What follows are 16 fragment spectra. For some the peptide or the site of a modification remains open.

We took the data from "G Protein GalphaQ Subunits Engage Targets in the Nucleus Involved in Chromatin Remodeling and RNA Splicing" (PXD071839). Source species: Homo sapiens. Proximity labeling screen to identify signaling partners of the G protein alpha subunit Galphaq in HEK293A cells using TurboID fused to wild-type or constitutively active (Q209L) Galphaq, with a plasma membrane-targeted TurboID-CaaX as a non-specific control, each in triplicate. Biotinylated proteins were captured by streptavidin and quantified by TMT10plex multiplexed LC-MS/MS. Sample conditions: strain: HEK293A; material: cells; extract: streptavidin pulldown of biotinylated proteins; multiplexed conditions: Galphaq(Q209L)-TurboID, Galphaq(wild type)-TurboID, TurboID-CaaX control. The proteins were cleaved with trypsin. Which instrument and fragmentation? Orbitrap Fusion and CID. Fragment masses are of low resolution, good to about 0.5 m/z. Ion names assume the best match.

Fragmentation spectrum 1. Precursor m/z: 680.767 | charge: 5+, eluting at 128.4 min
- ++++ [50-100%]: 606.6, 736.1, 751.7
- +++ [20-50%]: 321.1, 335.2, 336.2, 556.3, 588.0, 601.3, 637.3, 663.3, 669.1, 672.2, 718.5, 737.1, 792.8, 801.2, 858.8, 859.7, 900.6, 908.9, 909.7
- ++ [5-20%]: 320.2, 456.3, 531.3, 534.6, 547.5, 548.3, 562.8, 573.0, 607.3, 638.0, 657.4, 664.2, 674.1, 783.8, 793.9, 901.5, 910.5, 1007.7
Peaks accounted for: 531.3 y5, 588.0 y10++, 751.7 y13++ +DLV, 801.2 y14++ +V, 534.6 y14+++, 858.8 y15++ +D, 908.9 y16++ +T, 606.6 y16+++, 456.3 b5++, 556.3 b7++ +TV, 736.1 b10++ +TEE, 792.8 b11++ +I, 900.6 b13++ +TD, 1007.7 b15++ +VD
Candidate sequences:
1. [+304.2071]-LQVEHTVTEEITDVDLVH[+57.0215]AQIHVAEGR (prob. 0.50)
2. [+304.2071]-LQVEHTVTEEITDVDLVHAQIH[+57.0215]VAEGR (prob. 0.20)
3. other (prob. 0.30)
Positional isomers that this scan does not fully resolve.

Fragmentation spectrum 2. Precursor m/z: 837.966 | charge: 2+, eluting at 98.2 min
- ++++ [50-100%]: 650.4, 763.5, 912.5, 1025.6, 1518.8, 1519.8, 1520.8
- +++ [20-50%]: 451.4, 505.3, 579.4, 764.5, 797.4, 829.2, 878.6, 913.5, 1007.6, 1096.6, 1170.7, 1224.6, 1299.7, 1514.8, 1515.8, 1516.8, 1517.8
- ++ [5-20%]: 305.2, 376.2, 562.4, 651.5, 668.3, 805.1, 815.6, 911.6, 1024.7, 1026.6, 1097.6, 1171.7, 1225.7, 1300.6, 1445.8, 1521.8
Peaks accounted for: 451.4 y1 +K[+304.2071], 579.4 y2 +Q, 650.4 y3 +A, 763.5 y4 +I, 878.6 y5 +D, 1007.6 y6 +E, 1170.7 y7 +Y, 1299.7 y8 +Q[+0.9840], 376.2 b1 +[+304.2071]-A, 505.3 b2 +Q[+0.9840], 668.3 b3 +Y, 797.4 b4 +E, 912.5 b5 +D, 1025.6 b6 +I, 1096.6 b7 +A, 1224.6 b8 +Q, 562.4 y2-NH3, 829.2 precursor-H2O++, 651.5 y3 iso1, 764.5 y4 iso1, 913.5 b5 iso1, 1026.6 b6 iso1, 1097.6 b7 iso1, 1171.7 y7 iso1, 1225.7 b8 iso1, 1300.6 y8 iso1
Candidate sequences:
1. [+304.2071]-AQ[+0.9840]YEDIAQK[+304.2071] (prob. 0.99)

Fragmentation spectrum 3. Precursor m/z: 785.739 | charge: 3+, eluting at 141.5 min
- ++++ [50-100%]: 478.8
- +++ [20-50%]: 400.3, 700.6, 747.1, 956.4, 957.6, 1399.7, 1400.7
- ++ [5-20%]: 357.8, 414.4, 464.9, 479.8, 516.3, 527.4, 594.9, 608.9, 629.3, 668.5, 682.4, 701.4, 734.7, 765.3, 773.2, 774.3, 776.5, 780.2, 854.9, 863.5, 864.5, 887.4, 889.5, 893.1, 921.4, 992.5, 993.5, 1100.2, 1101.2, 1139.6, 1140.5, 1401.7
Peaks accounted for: 516.3 y4, 629.3 y5 +I, 776.5 y6 +F, 863.5 y7 +S, 992.5 y8 +E, 1139.6 y9 +F, 1399.7 y11 +PY, 700.6 y11++, 765.3 y12++ +E, 357.8 b3++ +[+304.2071]-TH[+57.0215]N, 414.4 b4++ +L, 956.4 b5 +E, 478.8 b5++, 527.4 b6++ +P, 608.9 b7++ +Y, 682.4 b8++ +F, 747.1 b9++ +E, 854.9 b11-H2O++, 957.6 b5 iso1, 1140.5 y9 iso1, 1400.7 y11 iso1
Candidate sequences:
1. [+304.2071]-TH[+57.0215]NLEPYFESFINNLR (prob. 0.70)
2. other (prob. 0.30)

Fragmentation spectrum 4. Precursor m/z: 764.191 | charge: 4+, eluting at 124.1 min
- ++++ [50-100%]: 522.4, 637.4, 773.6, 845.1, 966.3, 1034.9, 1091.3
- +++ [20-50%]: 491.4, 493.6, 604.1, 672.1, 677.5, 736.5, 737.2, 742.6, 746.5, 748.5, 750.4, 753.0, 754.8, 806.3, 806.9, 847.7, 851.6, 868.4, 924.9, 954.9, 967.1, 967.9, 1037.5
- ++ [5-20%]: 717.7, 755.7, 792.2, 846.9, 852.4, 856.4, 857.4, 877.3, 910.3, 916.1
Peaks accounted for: 522.4 y2 +AK[+304.2071], 637.4 y3 +N[+0.9840], 736.5 y4 +V, 672.1 y10++, 1037.5 y17++, 491.4 b3++ +[+304.2071]-MK[+304.2071]L, 604.1 b5++ +PQ, 677.5 b6++ +F, 806.3 b9++ +GIS, 1034.9 b14++, 1091.3 b15++ +L, 773.6 b16+++ +H, 845.1 b18+++ +VN[+0.9840], 856.4 b10++ or y5-NH3
Candidate sequences:
1. [+304.2071]-MK[+304.2071]LPQFGISTPGSDLHVN[+0.9840]AK[+304.2071] (prob. 0.99)

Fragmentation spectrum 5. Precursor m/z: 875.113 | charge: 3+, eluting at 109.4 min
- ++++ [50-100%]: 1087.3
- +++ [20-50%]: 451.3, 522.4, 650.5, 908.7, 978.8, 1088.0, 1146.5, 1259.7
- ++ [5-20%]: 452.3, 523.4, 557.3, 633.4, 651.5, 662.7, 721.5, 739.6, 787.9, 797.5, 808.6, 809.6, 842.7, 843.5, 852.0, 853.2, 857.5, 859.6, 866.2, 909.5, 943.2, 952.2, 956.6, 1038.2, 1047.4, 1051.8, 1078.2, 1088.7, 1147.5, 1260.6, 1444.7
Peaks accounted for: 451.3 y1 +K[+304.2071], 522.4 y2 +A, 650.5 y3 +Q, 721.5 y4 +A, 808.6 y5 +S, 739.6 y11++, 1047.4 b7, 1146.5 b8 +V, 1259.7 b9 +L, 1444.7 b11 +GQ, 852.0 b13++ +EE, 908.7 b14++ +L, 952.2 b15++ +S, 1051.8 b17++ +AQ, 1087.3 b18++ +A, 633.4 y3-NH3, 859.6 b14-H3PO4++, 943.2 b15-H2O++, 978.8 b16-H2O++, 1038.2 b18-H3PO4++, 1078.2 b18-H2O++, 452.3 y1 iso1, 523.4 y2 iso1, 651.5 y3 iso1, 809.6 y5 iso1, 1147.5 b8 iso1, 1260.6 b9 iso1
Candidate sequences:
1. [+304.2071]-SNSSS[+79.9663]EAVLGQEELSAQAK[+304.2071] (prob. 0.35)
2. [+304.2071]-SNS[+79.9663]SSEAVLGQEELSAQAK[+304.2071] (prob. 0.30)
3. [+304.2071]-SNSS[+79.9663]SEAVLGQEELSAQAK[+304.2071] (prob. 0.30)
4. [+304.2071]-S[+79.9663]NSSSEAVLGQEELSAQAK[+304.2071] (prob. 0.05)
Positional isomers that this scan does not fully resolve.

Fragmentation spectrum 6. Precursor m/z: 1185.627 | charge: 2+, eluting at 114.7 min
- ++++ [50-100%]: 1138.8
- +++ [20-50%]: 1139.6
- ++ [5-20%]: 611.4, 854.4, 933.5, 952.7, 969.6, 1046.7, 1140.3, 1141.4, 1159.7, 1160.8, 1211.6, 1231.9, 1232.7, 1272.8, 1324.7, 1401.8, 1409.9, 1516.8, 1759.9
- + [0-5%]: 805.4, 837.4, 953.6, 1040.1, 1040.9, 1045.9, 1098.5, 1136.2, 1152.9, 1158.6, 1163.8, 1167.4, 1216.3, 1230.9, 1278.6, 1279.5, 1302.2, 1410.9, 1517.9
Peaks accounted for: 611.4 y2 +C[+57.0215]K[+304.2071], 854.4 y4 +QN[+0.9840], 969.6 y5 +D, 1098.5 y6 +E, 1211.6 y7 +L, 1324.7 y8 +I, 805.4 b4, 933.5 b5 +Q, 1046.7 b6 +I, 1159.7 b7 +I, 1272.8 b8 +L, 1401.8 b9 +E, 1516.8 b10 +D, 1759.9 b12 +QN[+0.9840], 837.4 y4-NH3, 1160.8 b7 iso1, 1517.9 b10 iso1
Candidate sequences:
1. [+304.2071]-LEEEQIILEDQN[+0.9840]C[+57.0215]K[+304.2071] (prob. 0.85)
2. [+304.2071]-LEEEQIILEDQ[+0.9840]NC[+57.0215]K[+304.2071] (prob. 0.10)
Positional isomers that this scan does not fully resolve.

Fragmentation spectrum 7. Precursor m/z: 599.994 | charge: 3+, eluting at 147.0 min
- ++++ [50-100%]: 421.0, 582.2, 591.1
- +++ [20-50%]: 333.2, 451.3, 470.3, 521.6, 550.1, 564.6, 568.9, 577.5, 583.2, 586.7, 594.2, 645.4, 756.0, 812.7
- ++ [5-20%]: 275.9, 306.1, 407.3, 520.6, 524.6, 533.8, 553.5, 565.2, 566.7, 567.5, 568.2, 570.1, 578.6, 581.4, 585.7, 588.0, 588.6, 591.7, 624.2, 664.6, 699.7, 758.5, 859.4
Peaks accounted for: 645.4 y5, 758.5 y6 +L, 859.4 y7 +T, 553.5 y9++ +FV, 470.3 b6++, 577.5 b8++ +TL, 699.7 b10++ +DE, 756.0 b11++ +I, 812.7 b12++ +L, 594.2 precursor-H2O+++
Candidate sequences:
1. [+304.2071]-GN[+0.9840]DTFVTLDEILR (prob. 0.60)
2. other (prob. 0.40)

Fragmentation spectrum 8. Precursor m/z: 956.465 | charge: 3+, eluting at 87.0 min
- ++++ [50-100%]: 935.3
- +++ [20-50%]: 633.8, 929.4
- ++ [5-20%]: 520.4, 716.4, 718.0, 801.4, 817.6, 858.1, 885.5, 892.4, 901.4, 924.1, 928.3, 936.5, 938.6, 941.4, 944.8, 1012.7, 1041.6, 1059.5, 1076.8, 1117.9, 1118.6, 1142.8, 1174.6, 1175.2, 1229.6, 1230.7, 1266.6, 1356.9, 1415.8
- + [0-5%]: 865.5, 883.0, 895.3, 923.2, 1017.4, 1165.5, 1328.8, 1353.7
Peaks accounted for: none made
Candidate sequences: not identified

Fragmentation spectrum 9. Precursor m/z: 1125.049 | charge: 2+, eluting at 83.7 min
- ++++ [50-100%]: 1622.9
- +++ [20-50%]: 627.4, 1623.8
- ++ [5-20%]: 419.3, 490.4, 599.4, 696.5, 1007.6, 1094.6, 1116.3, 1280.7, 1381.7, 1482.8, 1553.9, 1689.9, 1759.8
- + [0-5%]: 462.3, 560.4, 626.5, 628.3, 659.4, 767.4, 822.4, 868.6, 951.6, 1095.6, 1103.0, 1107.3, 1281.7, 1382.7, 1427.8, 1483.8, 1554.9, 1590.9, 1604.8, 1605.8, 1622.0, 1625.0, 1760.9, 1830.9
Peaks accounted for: 560.4 y6, 659.4 y7 +V, 822.4 y8 +Y, 1007.6 y10 +GQ, 1094.6 y11 +S, 1280.7 y12 +W, 1381.7 y13 +T, 1482.8 y14 +T, 1553.9 y15 +A, 1622.9 y16 +S[-18.0106], 1759.8 y17 +H, 1830.9 y18 +A, 419.3 b1 +[+304.2071]-N, 490.4 b2 +A, 627.4 b3 +H, 696.5 b4 +S[-18.0106], 767.4 b5 +A, 868.6 b6 +T, 1427.8 b11, 1590.9 b12 +Y, 1689.9 b13 +V, 1604.8 y16-H2O, 951.6 b7-H2O, 462.3 a2, 599.4 a3, 1116.3 precursor-H2O++, 628.3 b3 iso1, 1095.6 y11 iso1, 1382.7 y13 iso1, 1483.8 y14 iso1, 1554.9 y15 iso1, 1623.8 y16 iso1, 1760.9 y17 iso1
Candidate sequences:
1. [+304.2071]-NAHS[-18.0106]ATTWSGQYVGGAEAR (prob. 0.90)

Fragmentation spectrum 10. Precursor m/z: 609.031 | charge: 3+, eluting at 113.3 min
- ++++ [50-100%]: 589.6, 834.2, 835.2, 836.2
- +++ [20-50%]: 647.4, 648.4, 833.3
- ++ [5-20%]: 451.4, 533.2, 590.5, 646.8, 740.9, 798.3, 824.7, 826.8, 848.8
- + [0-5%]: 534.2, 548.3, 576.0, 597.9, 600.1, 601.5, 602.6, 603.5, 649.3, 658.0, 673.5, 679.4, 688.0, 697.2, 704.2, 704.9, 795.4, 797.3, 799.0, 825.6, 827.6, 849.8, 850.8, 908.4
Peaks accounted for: 451.4 y1 +K[+304.2071], 647.4 y3 +PV, 646.8 y8++, 533.2 b2 +[+304.2071]-LD, 648.4 b3 +N[+0.9840], 795.4 b4 +F, 908.4 b5 +I, 688.0 b9++, 589.6 y7++ or b7++, 534.2 b2 iso1, 649.3 b3 iso1
Candidate sequences:
1. [+304.2071]-LDN[+0.9840]FINRPVK[+304.2071] (prob. 0.99)

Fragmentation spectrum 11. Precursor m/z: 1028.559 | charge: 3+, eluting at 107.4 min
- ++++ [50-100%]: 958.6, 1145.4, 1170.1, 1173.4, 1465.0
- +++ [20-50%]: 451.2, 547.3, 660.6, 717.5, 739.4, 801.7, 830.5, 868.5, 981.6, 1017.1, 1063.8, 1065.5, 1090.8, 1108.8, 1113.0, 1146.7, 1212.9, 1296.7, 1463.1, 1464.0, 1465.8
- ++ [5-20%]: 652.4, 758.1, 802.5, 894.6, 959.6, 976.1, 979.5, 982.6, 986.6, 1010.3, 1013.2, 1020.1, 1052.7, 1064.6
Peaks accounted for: 451.2 y1 +K[+304.2071], 652.4 y4 +GSG, 739.4 y5 +S, 868.5 y6 +E, 981.6 y7 +L, 758.1 y12++, 801.7 y13++ +S, 894.6 y15++ +SV, 979.5 y17++ +GL, 1063.8 y19++ +AP, 1212.9 y22++ +GLQ, 547.3 b3 +[+304.2071]-GGQ, 717.5 b5 +IG, 830.5 b6 +L, 958.6 b7 +Q, 1296.7 b11, 1108.8 b20++, 1173.4 b21++ +E, 959.6 b7 iso1, 982.6 y7 iso1
Candidate sequences:
1. [+304.2071]-GGQIGLQAPGLSVSGPQGH[+57.0215]LESGSGK[+304.2071] (prob. 0.70)
2. other (prob. 0.30)

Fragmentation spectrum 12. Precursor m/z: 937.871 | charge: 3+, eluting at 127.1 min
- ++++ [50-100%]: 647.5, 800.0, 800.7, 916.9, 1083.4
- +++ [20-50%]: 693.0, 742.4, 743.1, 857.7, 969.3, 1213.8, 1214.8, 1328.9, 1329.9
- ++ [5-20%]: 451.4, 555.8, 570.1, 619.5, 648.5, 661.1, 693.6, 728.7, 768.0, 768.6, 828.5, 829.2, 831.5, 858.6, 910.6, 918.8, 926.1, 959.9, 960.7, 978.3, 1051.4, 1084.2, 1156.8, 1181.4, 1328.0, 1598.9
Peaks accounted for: 451.4 y1 +K[+304.2071], 647.5 y3 +PV, 857.7 y5 +PI, 1156.8 y8 +PTT, 1213.8 y9 +G, 1328.9 y10 +N[+0.9840], 661.1 y16+++, 831.5 b4, 570.1 b7++ +LGH, 619.5 b8++ +V, 693.0 b9++ +M[+15.9949], 742.4 b10++ +V, 1598.9 b11 +N[+0.9840], 800.0 b11++, 828.5 b12++ +G, 978.3 b15++ +PTT, 1083.4 b17++ +PI, 1181.4 b19++ +PV, 918.8 b14-H2O++, 969.3 b15-H2O++, 648.5 y3 iso1, 858.6 y5 iso1, 1214.8 y9 iso1, 1329.9 y10 iso1
Candidate sequences:
1. [+304.2071]-LLHYLGHVM[+15.9949]VN[+0.9840]GPTTPIPVK[+304.2071] (prob. 0.98)

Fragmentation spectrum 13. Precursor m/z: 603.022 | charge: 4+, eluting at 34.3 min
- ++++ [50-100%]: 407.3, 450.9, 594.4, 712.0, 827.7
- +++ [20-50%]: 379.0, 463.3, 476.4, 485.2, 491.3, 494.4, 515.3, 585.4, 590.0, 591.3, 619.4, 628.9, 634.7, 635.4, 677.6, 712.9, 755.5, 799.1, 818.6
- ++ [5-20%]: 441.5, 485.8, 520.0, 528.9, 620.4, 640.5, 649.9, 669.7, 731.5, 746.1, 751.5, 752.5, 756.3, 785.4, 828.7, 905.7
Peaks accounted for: 463.3 y5, 785.4 y8 +GQH, 677.6 y14++, 712.0 y15++ +S[-18.0106], 755.5 y16++ +S, 799.1 y17++ +S, 827.7 y18++ +G, 491.3 b2 +[+304.2071]-GE, 619.4 b3 +Q, 379.0 b4++ +H, 407.3 b5++ +G, 450.9 b6++ +S, 494.4 b7++ +S, 528.9 b8++ +S[-18.0106], 731.5 b13++, 905.7 b16++ +YGQ, 649.9 b17+++ +H, 591.3 a3, 620.4 b3 iso1
Candidate sequences:
1. [+304.2071]-GEQHGSSS[-18.0106]GSSSSYGQHGSGSR (prob. 0.35)
2. [+304.2071]-GEQHGSS[-18.0106]SGSSSSYGQHGSGSR (prob. 0.25)
3. [+304.2071]-GEQHGS[-18.0106]SSGSSSSYGQHGSGSR (prob. 0.10)
4. [+304.2071]-GEQHGSSSGSSSS[-18.0106]YGQHGSGSR (prob. 0.05)
5. other (prob. 0.25)
Positional isomers that this scan does not fully resolve.

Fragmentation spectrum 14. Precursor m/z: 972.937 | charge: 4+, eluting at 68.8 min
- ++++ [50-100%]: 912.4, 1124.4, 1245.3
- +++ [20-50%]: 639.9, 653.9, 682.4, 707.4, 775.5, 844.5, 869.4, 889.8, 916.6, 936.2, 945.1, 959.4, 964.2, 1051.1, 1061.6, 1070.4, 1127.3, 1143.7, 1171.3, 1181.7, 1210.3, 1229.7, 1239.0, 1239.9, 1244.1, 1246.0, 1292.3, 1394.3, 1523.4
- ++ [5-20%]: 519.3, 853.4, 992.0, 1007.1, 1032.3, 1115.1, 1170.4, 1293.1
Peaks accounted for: 916.6 y18++, 945.1 y19++ +G, 1070.4 y21++ +SY, 1127.3 y23++ +GG, 1292.3 y27++, 1394.3 y29++ +GF, 1523.4 y33++, 707.4 b6, 844.5 b7 +H, 653.9 b13++, 682.4 b14++ +G, 775.5 b16++ +GE, 1244.1 b26++, 992.0 b21-H2O++, 1170.4 y24++ or b25-H2O++
Candidate sequences:
1. [+304.2071]-GGSGGSHGGGSGFGGESGGSYGGGE[+57.0215]EASGSGGGYGGGSGK[+304.2071] (prob. 0.10)
2. [+304.2071]-GGSGGSHGGGSGFGGESGGSYGGGEE[+57.0215]ASGSGGGYGGGSGK[+304.2071] (prob. 0.10)
3. [+304.2071]-GGSGGSH[+57.0215]GGGSGFGGESGGSYGGGEEASGSGGGYGGGSGK[+304.2071] (prob. 0.05)
4. other (prob. 0.75)
Positional isomers that this scan does not fully resolve.

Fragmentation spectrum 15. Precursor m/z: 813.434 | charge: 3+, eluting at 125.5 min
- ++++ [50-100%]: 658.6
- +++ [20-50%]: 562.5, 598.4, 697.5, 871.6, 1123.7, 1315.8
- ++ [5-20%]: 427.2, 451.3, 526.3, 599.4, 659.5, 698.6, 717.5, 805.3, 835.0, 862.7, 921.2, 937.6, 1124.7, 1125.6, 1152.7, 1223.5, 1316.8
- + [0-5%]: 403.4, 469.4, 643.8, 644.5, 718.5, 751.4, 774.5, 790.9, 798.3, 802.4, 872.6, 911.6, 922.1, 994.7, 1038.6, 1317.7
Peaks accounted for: 451.3 y1 +K[+304.2071], 598.4 y2 +F, 697.5 y3 +V, 911.6 y5 +N[+0.9840]V, 1123.7 y7 +PD, 562.5 y7++, 643.8 y8++ +Y, 751.4 y10++ +TN, 717.5 b5, 774.5 b6 +G, 937.6 b7 +Y, 1038.6 b8 +T, 1152.7 b9 +N, 1315.8 b10 +Y, 658.6 b10++, 871.6 b14++, 921.2 b15++ +V, 599.4 y2 iso1, 698.6 y3 iso1, 718.5 b5 iso1, 1124.7 y7 iso1, 1316.8 b10 iso1
Candidate sequences:
1. [+304.2071]-GANAVGYTNYPDN[+0.9840]VVFK[+304.2071] (prob. 0.95)

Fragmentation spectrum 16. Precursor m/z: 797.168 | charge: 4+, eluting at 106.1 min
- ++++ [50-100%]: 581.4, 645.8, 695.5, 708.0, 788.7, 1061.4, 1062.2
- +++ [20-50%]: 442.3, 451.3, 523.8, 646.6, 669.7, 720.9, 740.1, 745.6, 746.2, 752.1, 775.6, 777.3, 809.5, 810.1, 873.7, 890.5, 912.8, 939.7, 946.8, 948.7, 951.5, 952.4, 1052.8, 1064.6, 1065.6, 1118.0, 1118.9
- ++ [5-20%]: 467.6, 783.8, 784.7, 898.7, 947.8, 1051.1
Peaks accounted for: 451.3 y1 +K[+304.2071], 442.3 y2++ +K[+304.2071], 645.8 y5++ +EDY, 695.5 y6++ +V, 752.1 y7++ +L, 809.5 y8++ +D, 873.7 y9++ +Q, 1118.0 y13++, 951.5 b6, 1064.6 b7 +L, 720.9 b10++ +N[+0.9840]NM[+15.9949], 784.7 b11++ +Q, 948.7 b14++ +DLV, 1052.8 y12-H2O++, 939.7 b14-H2O++, 898.7 y17+++ or b13++, 1061.4 y12++ or b16-H2O++, 952.4 b6 iso1
Candidate sequences:
1. [+304.2071]-TSQNSELN[+0.9840]NM[+15.9949]QDLVEDYK[+304.2071]K[+304.2071] (prob. 0.40)
2. [+304.2071]-TSQNSELNN[+0.9840]M[+15.9949]QDLVEDYK[+304.2071]K[+304.2071] (prob. 0.25)
3. [+304.2071]-TSQN[+0.9840]SELNNM[+15.9949]QDLVEDYK[+304.2071]K[+304.2071] (prob. 0.10)
4. [+304.2071]-TSQNSELNNM[+15.9949]QDLVEDYK[+304.2071]K[+304.2071] at M+1 (prob. 0.10)
5. other (prob. 0.15)